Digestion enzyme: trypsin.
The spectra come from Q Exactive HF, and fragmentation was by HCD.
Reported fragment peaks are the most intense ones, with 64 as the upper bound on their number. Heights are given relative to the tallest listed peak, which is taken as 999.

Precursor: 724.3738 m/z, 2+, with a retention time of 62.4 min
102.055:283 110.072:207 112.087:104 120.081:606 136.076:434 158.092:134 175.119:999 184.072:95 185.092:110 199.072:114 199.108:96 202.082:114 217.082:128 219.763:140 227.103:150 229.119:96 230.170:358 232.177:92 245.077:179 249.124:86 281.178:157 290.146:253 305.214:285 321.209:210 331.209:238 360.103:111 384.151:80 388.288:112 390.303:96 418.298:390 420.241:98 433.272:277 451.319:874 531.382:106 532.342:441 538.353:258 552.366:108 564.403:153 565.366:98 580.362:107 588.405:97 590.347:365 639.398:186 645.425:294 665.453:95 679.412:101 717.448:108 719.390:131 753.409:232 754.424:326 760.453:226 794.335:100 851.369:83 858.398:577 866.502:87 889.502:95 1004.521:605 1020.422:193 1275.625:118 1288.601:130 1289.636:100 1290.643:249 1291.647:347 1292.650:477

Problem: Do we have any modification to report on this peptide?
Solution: Yes, record a TMTpro tag on the N-terminus.

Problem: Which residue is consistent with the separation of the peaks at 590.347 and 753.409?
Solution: Between the peaks lies a gap of 163.062, matching tyrosine (Y), for which the residue mass is 163.063.

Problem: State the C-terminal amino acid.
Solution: R, that is, arginine.

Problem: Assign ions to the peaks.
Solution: immonium E (102.055) | immonium R-NH3 (112.087) | immonium Y (136.076) | y1-NH3+ (158.092) | y1+ (175.119) | y2+ (290.146) | tag ion (305.214) | b3+ (590.347) | b4+ (753.409) | y6+ (858.398) | b5+ (866.502)

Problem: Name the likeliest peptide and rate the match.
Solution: (+304.21)-GLDYIYEDR
ID confidence: very strong